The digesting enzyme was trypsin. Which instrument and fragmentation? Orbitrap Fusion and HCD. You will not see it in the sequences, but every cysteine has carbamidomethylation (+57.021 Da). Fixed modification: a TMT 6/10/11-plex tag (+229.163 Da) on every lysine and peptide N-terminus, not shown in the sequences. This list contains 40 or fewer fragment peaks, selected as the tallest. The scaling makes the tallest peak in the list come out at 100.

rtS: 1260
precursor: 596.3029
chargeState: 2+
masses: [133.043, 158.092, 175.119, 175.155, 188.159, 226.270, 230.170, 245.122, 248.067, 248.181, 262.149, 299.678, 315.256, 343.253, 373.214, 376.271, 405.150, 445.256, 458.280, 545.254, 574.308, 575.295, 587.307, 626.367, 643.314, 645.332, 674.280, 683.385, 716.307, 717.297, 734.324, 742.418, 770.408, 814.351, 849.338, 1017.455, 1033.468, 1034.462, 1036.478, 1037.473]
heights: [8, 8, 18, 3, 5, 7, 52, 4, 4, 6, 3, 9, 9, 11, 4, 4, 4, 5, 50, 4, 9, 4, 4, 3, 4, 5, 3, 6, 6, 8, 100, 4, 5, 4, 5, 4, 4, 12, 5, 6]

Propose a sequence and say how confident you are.
LDPAGSCSR [secure, 99%]

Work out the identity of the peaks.
133.043,imm(C(cam))
158.092,y(1)-NH3
175.119,y(1)
230.170,tag ion
245.122,y(2)-NH3
248.067,SC internal
262.149,y(2)
315.256,a(1)
343.253,b(1)
405.150,y(3)-NH3
458.280,b(2)
626.367,b(4)
683.385,b(5)
716.307,y(7)-H2O
717.297,y(7)-NH3
734.324,y(7)
770.408,b(6)
849.338,y(8)

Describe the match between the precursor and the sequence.
The deviation from the calculated m/z of 596.3031 is -0.3 ppm.